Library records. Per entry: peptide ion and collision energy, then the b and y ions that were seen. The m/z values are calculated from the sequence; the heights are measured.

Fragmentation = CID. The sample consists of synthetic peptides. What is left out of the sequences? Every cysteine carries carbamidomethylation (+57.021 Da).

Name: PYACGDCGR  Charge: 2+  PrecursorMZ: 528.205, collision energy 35
232.14 ... 2 [y2]
261.12 ... 28 [b2]
332.16 ... 17 [b3]
362.63 ... 2 [y6++]
392.17 ... 25 [y3]
398.15 ... 1 [y7++]
479.68 ... 7 [y8++]
492.19 ... 12 [b4]
507.20 ... 8 [y4]
549.21 ... 1 [b5]
564.22 ... 22 [y5]
664.24 ... 18 [b6]
724.25 ... 37 [y6]
795.29 ... 100 [y7]
958.35 ... 13 [y8]

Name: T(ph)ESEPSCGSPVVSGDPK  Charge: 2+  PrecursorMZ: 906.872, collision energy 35
311.06 ... 5 [b2]
359.19 ... 4 [y3]
398.10 ... 3 [b3]
416.21 ... 10 [y4]
443.24 ... 1 [y9++]
503.25 ... 31 [y5]
527.14 ... 6 [b4]
595.28 ... 6 [y12++]
602.31 ... 19 [y6]
624.19 ... 3 [b5]
643.81 ... 52 [y13++]
701.38 ... 5 [y7]
708.33 ... 23 [y14++]
711.22 ... 5 [b6]
751.84 ... 24 [y15++]
798.44 ... 33 [y8]
816.36 ... 2 [y16++]
871.25 ... 16 [b7]
885.47 ... 14 [y9]
928.28 ... 2 [b8]
942.49 ... 25 [y10]
1015.31 ... 7 [b9]
1102.52 ... 9 [y11]
1189.55 ... 4 [y12]
1211.43 ... 5 [b11]
1286.60 ... 100 [y13]
1310.50 ... 11 [b12]
1397.53 ... 4 [b13]
1415.65 ... 6 [y14]
1454.55 ... 6 [b14]
1502.68 ... 2 [y15]
1569.58 ... 29 [b15]

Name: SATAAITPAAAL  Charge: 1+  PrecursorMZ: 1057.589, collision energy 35
442.27 ... 38 [y5]
515.28 ... 4 [b6]
543.31 ... 24 [y6]
616.33 ... 22 [b7]
656.40 ... 4 [y7]
713.38 ... 3 [b8]
727.43 ... 3 [y8]
784.42 ... 10 [b9]
798.47 ... 3 [y9]
855.46 ... 62 [b10]
899.52 ... 3 [y10]
926.49 ... 100 [b11]

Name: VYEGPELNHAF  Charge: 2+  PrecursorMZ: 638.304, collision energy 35
237.12 ... 4 [y2]
263.14 ... 52 [b2]
301.16 ... 1 [y5++]
365.68 ... 2 [y6++]
374.18 ... 9 [y3]
392.18 ... 24 [b3]
414.21 ... 9 [y7++]
442.72 ... 5 [y8++]
449.20 ... 17 [b4]
488.23 ... 31 [y4]
507.24 ... 58 [y9++]
520.25 ... 5 [b9++]
546.26 ... 26 [b5]
555.76 ... 86 [b10++]
588.77 ... 28 [y10++]
601.31 ... 27 [y5]
675.30 ... 9 [b6]
730.35 ... 4 [y6]
788.38 ... 11 [b7]
827.40 ... 49 [y7]
884.43 ... 100 [y8]
902.43 ... 5 [b8]
1013.47 ... 83 [y9]
1039.48 ... 4 [b9]
1110.52 ... 6 [b10]
1176.53 ... 3 [y10]